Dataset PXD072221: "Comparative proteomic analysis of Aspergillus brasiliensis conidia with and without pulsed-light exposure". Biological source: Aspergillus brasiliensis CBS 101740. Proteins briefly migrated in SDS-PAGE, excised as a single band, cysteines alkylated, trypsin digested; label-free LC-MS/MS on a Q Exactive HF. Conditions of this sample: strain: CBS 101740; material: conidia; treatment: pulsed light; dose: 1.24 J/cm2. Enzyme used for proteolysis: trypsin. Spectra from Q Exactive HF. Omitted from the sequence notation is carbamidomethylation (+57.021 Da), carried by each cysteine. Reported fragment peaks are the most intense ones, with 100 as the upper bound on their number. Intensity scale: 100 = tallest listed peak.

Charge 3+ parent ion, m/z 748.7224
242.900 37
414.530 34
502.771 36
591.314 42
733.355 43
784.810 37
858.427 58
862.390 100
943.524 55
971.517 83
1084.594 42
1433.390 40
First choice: FEGDKLPAILNAIETENGGQK
Probability correct: 90%
Lower-ranked matches: -
Modified residues: none; Precursor mass error: +0.9 ppm; Matched intensity: 70%; Cleavages seen: 5 of 20; Protein match: ATP synthase subunit beta (ASPBRDRAFT_228390, A0A1L9UZR1); Position in protein: 62-82
Ion assignments:
y8: 862.390
b9: 971.517
b8: 858.427
a9: 943.524
y7: 733.355
b10: 1084.594
b11-NH3++: 591.314